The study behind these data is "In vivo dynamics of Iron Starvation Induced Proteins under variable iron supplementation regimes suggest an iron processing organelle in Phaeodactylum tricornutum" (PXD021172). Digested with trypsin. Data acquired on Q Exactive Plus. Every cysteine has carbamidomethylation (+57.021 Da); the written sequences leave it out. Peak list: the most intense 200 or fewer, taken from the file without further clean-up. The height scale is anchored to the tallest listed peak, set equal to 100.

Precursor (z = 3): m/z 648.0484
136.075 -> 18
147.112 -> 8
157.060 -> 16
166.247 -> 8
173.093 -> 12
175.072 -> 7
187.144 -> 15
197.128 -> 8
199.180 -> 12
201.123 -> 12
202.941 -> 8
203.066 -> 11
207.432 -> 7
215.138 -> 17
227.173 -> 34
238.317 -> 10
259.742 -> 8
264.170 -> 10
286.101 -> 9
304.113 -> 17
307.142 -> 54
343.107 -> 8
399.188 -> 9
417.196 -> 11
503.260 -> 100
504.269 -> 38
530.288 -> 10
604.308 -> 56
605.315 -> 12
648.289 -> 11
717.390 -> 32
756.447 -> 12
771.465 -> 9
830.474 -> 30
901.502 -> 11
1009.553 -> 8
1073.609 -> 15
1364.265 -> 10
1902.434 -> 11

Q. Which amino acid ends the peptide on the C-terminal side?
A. Residue: lysine (K).

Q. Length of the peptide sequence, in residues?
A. The peptide has 18 residues.

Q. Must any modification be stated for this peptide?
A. No modification to report.

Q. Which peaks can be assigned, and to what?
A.
y1 147.112
y2 307.142
y4 503.260
y5 604.308
y6 717.390
y7 830.474
y8 901.502
y10 1073.609
b2 203.066
b3 304.113
b4 417.196
b5 530.288
b7 756.447
b3-H2O 286.101
b4-H2O 399.188
a2 175.072
int. AT 173.093
int. TL-CO 187.144
int. PV 197.128
int. LL-CO 199.180
int. TL 215.138
int. LL 227.173
y4 iso1 504.269
y5 iso1 605.315

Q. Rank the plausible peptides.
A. SDTLLLLLATALITPVCK (99%)

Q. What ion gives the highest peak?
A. The peak at m/z 503.260 belongs to y4, i.e. the last 4 residues (PVCK), charge 1+.

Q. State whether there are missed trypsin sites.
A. There are none.

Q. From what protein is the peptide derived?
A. Uncharacterized protein (PTTT1_LOCUS54284, A0A8J9SGX4), residues 6 to 23.